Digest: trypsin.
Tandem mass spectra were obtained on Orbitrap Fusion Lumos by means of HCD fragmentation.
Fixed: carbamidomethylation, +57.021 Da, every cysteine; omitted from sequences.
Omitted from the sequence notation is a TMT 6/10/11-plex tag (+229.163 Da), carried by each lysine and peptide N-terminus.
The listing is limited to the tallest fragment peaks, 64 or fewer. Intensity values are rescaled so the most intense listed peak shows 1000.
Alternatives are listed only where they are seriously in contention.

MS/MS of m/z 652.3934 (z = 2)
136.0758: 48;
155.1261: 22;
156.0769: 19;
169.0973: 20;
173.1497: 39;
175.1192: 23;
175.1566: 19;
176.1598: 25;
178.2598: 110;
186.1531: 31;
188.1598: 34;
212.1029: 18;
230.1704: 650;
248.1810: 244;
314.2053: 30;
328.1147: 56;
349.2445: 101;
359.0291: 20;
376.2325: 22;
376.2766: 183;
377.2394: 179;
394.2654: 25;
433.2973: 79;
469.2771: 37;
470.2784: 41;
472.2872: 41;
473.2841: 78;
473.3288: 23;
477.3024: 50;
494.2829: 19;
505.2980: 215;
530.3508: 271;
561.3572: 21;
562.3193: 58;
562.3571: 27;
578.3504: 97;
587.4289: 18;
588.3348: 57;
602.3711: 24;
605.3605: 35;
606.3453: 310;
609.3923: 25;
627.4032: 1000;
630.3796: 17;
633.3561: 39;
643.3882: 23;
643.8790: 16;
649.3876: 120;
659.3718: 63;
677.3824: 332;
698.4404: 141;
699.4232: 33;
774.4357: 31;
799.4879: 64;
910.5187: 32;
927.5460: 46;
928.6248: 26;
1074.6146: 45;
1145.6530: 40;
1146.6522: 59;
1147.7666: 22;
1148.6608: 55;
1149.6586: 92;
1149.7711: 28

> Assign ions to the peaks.
| m/z | ion |
|---|---|
| 376.2766 | y1+ |
| 433.2973 | y2+ |
| 530.3508 | y3+ |
| 627.4032 | y4+ |
| 314.2053 | y4++ |
| 698.4404 | y5+ |
| 799.4879 | y6+ |
| 927.5460 | y7+ |
| 377.2394 | b1+ |
| 505.2980 | b2+ |
| 606.3453 | b3+ |
| 677.3824 | b4+ |
| 774.4357 | b5+ |
| 609.3923 | y4-H2O+ |
| 910.5187 | y7-NH3+ |
| 588.3348 | b3-H2O+ |
| 659.3718 | b4-H2O+ |
| 349.2445 | a1+ |
| 477.3024 | a2+ |
| 578.3504 | a3+ |
| 649.3876 | a4+ |
| 643.3882 | precursor-H2O++ |
| 643.8790 | precursor-NH3++ |
| 169.0973 | int AP |
| 230.1704 | cleaved tag |

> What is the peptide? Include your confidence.
FQTAPPGK
Match probability: 99%

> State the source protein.
Mitochondrial carnitine/acylcarnitine carrier protein (Slc25a20, G3IB81), residues 237 to 244.

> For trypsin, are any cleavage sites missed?
No site was missed.

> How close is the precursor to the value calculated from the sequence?
theoretical_mz=652.3924; error=+1.6 ppm.